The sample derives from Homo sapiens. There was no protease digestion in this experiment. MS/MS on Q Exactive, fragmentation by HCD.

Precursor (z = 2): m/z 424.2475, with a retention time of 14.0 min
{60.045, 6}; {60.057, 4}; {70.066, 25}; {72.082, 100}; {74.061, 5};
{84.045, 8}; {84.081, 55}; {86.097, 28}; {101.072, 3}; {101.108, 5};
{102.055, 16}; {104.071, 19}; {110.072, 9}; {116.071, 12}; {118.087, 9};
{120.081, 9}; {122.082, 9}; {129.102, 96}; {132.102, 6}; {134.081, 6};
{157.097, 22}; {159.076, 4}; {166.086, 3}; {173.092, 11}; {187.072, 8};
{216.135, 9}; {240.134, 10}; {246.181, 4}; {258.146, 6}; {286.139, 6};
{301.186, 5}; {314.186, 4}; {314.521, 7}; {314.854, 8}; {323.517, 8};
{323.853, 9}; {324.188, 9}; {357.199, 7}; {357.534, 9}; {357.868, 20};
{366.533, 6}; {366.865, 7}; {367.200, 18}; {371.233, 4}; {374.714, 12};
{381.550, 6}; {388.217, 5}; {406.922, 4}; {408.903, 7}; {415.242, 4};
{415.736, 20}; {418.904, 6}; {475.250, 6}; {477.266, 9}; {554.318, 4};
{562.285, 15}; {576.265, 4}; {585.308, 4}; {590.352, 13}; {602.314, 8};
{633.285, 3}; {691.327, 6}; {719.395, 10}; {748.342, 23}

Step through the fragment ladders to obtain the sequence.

Precursor neutral mass is 846.480 Da (m/z 424.2475, charge state 2+).

y-ion series, C-terminus onward, starting at 19.018 (water plus a proton):
y1 118.087: +99.069 = V
y2 246.181: +128.094 = K
y 477.266: +231.085 = a gap that may be C + K, or C + Q (this step gives no order)
y 590.352: +113.086 = L/I
y 719.395: +129.043 = E
Taking the last y ion from MH+ leaves 128.09 = K

The b series is read from the N-terminus and starts from a proton (1.007):
b2 258.146: +257.139 = a gap that may be E + K, or R + T (this step gives no order)
b3 371.233: +113.087 = L/I
b 602.314: +231.081 = a gap that may be C + Q (this step gives no order)
From the final b ion to the full peptide (MH+, water subtracted): 227.16 = a gap that may be K + V (this step gives no order)

The steps fix KEL(231.081 Da)KV, where a mass stands for residues that they leave open. Any L could be I.

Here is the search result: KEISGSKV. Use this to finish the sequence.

Gap 231.081 -> SGS (231.086)
Its calculated mass is 846.481 Da, and the precursor gives 846.480.

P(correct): 98%
Annotated peaks: 118.087 (y1), 246.181 (y2), 477.266 (y5), 590.352 (y6), 719.395 (y7), 258.146 (b2), 371.233 (b3), 602.314 (b6), 240.134 (b2-H2O), 357.199 (b7-NH3^2+), 101.108 (a1), 415.242 (precursor-H2O^2+), 415.736 (precursor-NH3^2+), 60.045 (Imm-S), 72.082 (Imm-V), 84.045 (Imm-E-H2O), 84.081 (Imm-K-NH3), 86.097 (Imm-L/I), 102.055 (Imm-E)